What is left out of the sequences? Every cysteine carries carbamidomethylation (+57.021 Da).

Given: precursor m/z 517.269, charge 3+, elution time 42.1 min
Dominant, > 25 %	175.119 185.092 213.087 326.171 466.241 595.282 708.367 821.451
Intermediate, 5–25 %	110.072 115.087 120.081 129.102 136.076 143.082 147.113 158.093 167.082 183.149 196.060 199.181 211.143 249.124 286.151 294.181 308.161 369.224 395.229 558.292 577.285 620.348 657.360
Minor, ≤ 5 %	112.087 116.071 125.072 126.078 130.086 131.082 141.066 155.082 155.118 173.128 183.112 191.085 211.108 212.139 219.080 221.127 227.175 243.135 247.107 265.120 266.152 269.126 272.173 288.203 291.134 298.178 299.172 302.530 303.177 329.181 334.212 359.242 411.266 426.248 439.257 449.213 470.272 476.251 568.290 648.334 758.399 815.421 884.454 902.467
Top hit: KAEFTASGTVYTFK (0.90)
Intensity explained: 14%
Bonds covered: 10 of 13
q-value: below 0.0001
Observed mass: 1548.785 Da
Assignments: 120.081 imm F; 129.102 y1-H2O; 130.086 y1-NH3; 136.076 imm Y; 147.113 y1; 183.112 b2-NH3; 294.181 y2; 329.181 b3; 395.229 y3; 476.251 b4; 558.292 y4; 648.334 b6; 657.360 y5; 758.399 y6; 815.421 y7; 884.454 y8-H2O; 902.467 y8

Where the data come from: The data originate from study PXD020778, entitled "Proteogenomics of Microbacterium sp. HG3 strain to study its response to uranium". The sample is from Microbacterium sp. The sample: strain: HG3. Protein cleavage by trypsin. MS/MS acquired on Q Exactive HF.